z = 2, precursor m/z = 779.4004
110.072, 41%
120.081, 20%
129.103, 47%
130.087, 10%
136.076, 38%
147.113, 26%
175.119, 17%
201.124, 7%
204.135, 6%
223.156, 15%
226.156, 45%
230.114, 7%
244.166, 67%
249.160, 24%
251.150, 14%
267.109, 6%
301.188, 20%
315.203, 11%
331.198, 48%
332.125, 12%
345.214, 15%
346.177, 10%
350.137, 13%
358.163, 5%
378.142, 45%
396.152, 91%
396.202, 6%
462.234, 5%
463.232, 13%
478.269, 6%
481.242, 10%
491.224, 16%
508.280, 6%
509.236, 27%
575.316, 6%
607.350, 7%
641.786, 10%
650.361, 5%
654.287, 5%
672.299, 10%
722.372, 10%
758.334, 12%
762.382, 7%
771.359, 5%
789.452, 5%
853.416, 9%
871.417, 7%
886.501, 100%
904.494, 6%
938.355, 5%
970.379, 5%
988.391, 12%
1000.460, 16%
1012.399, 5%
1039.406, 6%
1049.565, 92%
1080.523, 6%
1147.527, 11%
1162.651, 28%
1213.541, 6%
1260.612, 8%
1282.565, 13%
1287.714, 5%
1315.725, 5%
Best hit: EEHIYPTIIGTER (prob. 99%)
Calculated mass: 1556.7835 Da; Precursor mass error: +1.8 ppm; Matched intensity: 49%; Cleavages seen: 8 of 12; From protein: Pseudouridylate synthase 1 homolog (PUS1, Q9Y606); Position in protein: 370-382; Order not fixed by the main ion series: T7-I8, G10-E12
Ion assignments: 110.072 imm(H), 136.076 imm(Y), 175.119 y1, 223.156 HI-CO internal, 251.150 HI internal, 267.109 EH internal, 378.142 b3-H2O, 396.152 b3, 462.234 y4, 481.242 a4, 491.224 b4-H2O, 509.236 b4, 575.316 y5, 650.361 y11++, 654.287 b5-H2O, 672.299 b5, 789.452 y7, 886.501 y8, 1049.565 y9, 1162.651 y10

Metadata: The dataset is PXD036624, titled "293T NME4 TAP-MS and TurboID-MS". The sample is from Homo sapiens. HEK293T cells stably expressing NME4 fused to an SFB triple tag or to TurboID were used. Interacting proteins were identified by tandem affinity purification-MS or by proximity biotinylation-MS, with two runs each. Experimental condition: strain: HEK293T; material: cells; treatment: bait: NME4. The protease here was trypsin. Data were collected with HCD fragmentation on Q Exactive HF.